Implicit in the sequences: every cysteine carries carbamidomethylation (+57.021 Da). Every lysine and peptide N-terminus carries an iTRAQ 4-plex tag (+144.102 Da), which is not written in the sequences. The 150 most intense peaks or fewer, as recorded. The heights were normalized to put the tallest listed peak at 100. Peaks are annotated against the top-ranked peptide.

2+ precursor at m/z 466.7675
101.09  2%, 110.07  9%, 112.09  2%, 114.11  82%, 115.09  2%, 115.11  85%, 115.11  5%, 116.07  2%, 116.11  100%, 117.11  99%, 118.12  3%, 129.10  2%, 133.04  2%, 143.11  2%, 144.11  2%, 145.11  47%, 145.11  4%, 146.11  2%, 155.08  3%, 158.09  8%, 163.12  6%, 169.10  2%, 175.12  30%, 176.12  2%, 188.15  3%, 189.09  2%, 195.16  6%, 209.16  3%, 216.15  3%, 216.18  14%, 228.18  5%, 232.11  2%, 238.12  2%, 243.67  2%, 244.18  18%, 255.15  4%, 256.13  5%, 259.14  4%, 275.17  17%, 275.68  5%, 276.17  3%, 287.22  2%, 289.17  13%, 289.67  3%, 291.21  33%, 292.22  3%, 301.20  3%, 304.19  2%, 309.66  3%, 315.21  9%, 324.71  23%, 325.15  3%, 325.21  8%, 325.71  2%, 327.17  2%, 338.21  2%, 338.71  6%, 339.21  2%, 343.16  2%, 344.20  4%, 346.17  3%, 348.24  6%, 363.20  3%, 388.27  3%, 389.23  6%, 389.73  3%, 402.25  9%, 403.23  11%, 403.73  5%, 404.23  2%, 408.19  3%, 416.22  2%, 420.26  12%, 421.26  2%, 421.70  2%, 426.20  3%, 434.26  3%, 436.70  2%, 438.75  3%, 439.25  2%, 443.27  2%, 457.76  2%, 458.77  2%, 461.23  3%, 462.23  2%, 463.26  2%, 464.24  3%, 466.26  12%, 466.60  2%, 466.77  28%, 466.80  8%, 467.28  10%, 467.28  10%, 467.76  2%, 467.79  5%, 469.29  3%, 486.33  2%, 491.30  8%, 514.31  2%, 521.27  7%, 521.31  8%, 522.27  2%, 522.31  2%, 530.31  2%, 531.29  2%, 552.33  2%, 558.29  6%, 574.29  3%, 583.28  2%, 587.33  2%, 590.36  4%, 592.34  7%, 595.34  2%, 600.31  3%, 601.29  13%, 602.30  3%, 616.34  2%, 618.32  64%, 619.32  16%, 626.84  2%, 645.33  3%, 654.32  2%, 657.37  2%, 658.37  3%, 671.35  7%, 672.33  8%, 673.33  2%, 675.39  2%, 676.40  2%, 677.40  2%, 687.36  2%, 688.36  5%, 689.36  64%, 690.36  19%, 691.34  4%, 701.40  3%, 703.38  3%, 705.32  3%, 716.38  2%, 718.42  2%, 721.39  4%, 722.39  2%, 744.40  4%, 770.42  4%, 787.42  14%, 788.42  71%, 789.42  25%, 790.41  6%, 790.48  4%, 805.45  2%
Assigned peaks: {"116.11": "reporter", "117.11": "reporter", "115.11": "reporter", "114.11": "reporter", "689.36": "y7", "618.32": "y6", "145.11": "whole tag", "175.12": "y1", "466.77": "precursor^2", "690.36": "y7+i", "244.18": "b1", "619.32": "y6+i", "216.18": "a1", "601.29": "y6-NH3", "315.21": "b2", "672.33": "y7-NH3", "158.09": "y1-NH3", "521.27": "y5", "671.35": "y7-H2O", "115.11": "reporter", "256.13": "int. PGT", "259.14": "y2-NH3", "464.24": "y4", "600.31": "y6-H2O", "309.66": "y6^2", "118.12": "reporter+i", "276.17": "y2", "469.29": "b4", "602.30": "y6-NH3+i", "363.20": "y3", "346.17": "y3-NH3", "287.22": "a2", "112.09": "imm(R-NH3)", "327.17": "int. APGT", "657.37": "b6", "343.16": "int. PGTS", "238.12": "int. PGT-H2O", "522.27": "y5+i", "146.11": "whole tag+i", "552.33": "b5-H2O", "457.76": "precursor-H2O^2", "176.12": "y1+i"}
Top hit: VAPGTSTR [0.99]
Monoisotopic mass: 931.5209 Da
Cleavages seen: 7 of 7
Observed mass: 931.520 Da
Residues whose order the peaks leave open: none

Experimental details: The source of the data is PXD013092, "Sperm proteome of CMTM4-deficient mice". Sample source (organism): Mus musculus. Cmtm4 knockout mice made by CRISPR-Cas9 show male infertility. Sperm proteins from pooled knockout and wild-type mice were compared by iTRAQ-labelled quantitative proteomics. Sample conditions: material: sperm; itraq mix: Cmtm4 knockout and wild type. Digestion protease: trypsin. The instrument in this experiment was Q Exactive.